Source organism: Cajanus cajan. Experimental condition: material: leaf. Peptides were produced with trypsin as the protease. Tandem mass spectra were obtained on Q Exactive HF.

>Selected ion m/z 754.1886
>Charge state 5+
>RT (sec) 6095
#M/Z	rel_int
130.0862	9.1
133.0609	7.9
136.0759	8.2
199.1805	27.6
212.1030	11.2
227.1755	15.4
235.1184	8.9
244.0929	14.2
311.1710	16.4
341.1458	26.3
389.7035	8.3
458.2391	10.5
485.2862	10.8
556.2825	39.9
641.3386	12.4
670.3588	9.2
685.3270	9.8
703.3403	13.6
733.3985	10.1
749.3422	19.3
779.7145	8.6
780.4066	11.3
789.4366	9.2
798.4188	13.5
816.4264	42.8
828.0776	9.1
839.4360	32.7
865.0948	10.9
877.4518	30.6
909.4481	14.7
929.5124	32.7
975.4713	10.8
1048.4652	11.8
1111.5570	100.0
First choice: FPNVSASILIDQGEDDKFLPDQLLPHKLEEAC[Carbamidomethyl]K
Conf.: 0.90
Modified residues: carbamidomethylation on C32; Intensity explained: 79%; Bond coverage: 10 of 32; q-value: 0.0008; Species: Cajanus cajan; Order not fixed by the main ion series: F1-V4, S5-S7, I10-Q12, G13-L19, P20-D21, Q22-L24, P25-H26, L28-K33
Matched peaks: 749.3422 [y6]; 877.4518 [y7]; 1111.5570 [y9]; 556.2825 [y9^2]; 733.3985 [y12^2]; 839.4360 [y14^2]; 828.0776 [y21^3]; 458.2391 [b4]; 703.3403 [b7]; 816.4264 [b8]; 929.5124 [b9]; 130.0862 [y1-NH3]; 685.3270 [b7-H2O]; 798.4188 [b8-H2O]; 199.1805 [IL-CO internal]; 212.1030 [PN internal]; 227.1755 [IL internal]; 235.1184 [PH internal]; 244.0929 [DQ internal]; 311.1710 [PNV internal]; 341.1458 [PDQ internal]